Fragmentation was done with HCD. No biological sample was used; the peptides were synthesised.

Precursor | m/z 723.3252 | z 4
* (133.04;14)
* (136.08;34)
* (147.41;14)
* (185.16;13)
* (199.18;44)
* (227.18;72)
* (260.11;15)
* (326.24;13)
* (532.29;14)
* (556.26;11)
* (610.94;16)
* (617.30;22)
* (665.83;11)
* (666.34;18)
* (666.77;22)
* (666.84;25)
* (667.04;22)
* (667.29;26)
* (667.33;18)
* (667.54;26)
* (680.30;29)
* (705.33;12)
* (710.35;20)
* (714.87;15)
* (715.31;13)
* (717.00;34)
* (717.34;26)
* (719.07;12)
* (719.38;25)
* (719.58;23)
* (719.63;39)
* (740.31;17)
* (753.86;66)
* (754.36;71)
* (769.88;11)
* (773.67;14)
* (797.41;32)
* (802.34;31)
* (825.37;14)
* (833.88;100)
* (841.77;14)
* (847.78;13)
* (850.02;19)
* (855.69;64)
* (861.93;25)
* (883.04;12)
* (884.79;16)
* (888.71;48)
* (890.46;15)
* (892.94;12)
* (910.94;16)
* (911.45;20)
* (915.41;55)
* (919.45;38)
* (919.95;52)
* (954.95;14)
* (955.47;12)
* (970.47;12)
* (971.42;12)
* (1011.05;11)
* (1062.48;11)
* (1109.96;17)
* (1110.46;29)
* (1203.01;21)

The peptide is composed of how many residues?
The peptide has 25 residues.

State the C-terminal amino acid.
Arginine, symbol R.

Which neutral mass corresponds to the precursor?
The calculation (m/z − 1.00728) × 4 returns 2889.272 Da.

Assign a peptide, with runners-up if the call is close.
ILVC[Carbamidomethyl]SVDNC[Carbamidomethyl]YC[Carbamidomethyl]SSVANHGGHQPYPR
Match confidence: 0.99

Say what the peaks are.
Imm-C(cam) 133.04, Imm-Y 136.08, a2 199.18, b2 227.18, int(VC[Carbamidomethyl]) 260.11, b3 326.24, y4 532.29, y15+++ 556.26, y11++ 617.30, y13++ 710.35, precursor-NH3++++ 719.07, y19+++ 740.31, y14++ 753.86, y14++ 13C 754.36, y6 797.41, y21+++ 802.34, y15-NH3++ 825.37, y15++ 833.88, y22+++ 855.69, y23+++ 888.71, y8 911.45, y16++ 915.41, y19++ 1109.96, y19++ 13C 1110.46, y21++ 1203.01

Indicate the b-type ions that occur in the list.
b2 and b3.

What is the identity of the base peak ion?
Assignment for m/z 833.88: y15++, i.e. the last 15 residues (CSSVANHGGHQPYPR), charge 2+.

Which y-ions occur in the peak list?
y4, y6, y8, y11, y13, y14, y15, y16, y19, y21, y22 and y23.

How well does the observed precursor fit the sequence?
Compared with the calculated m/z (723.3259), the error amounts to -1.0 ppm.